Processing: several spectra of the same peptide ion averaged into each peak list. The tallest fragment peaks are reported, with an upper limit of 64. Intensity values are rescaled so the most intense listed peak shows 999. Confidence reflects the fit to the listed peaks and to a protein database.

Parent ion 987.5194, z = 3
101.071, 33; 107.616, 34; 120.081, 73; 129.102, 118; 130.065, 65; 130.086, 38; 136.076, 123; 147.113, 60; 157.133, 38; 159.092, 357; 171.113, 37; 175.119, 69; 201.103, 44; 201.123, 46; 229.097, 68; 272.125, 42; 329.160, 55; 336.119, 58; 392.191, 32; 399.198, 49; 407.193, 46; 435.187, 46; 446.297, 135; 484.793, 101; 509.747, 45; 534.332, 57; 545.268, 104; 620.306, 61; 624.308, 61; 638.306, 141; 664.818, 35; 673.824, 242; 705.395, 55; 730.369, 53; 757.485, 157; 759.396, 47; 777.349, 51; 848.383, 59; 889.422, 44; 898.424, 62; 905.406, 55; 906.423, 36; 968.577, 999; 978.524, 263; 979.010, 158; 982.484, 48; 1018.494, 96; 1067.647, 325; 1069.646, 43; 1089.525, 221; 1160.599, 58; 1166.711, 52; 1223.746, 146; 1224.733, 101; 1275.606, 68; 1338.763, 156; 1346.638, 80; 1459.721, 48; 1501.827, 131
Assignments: y1 147.11 | y4 446.30 | y7 757.49 | y9 968.58 | y9 2+ 484.79 | y10 1067.65 | y10 2+ 534.33 | y11 1166.71 | y12 1223.75 | y13 1338.76 | y14 1501.83 | b2 201.12 | b7 777.35 | b8 848.38 | b9 905.41 | b10 1018.49 | b10 2+ 509.75 | b11 1089.53 | b11 2+ 545.27 | b12 1275.61 | b12 2+ 638.31 | b13 1346.64 | b13 2+ 673.82 | b14 1459.72 | b14 2+ 730.37 | y1-H2O 129.10 | y1-NH3 130.09 | b13-H2O 2+ 664.82 | internal GL 171.11 | internal DGV 272.13 | internal AWA 329.16 | internal YDG 336.12 | internal YDGV 435.19 | imm. Y 136.08 | imm. W 159.09 | b9 isotope 906.42 | y12 isotope 1224.73
Call: VTDKM[+15.9949]DAAGLAWAIYDGVVPNPTITVVK
P(correct): 99%
Other contenders: nothing close
PTMs: oxidation on M5
Theoretical neutral mass: 2959.5365 Da
Matched intensity: 76%
Backbone bonds with an ion: 17 of 27
Protein: Lactaldehyde reductase (fucO, P0A9S1)
Position in protein: 50-77
Species: Escherichia coli
Order not shown by the fragments: V1-T2, D3-A7, P20-N21, P22-I24, T25-V27

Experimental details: The material is from Escherichia coli. Fragmentation: HCD.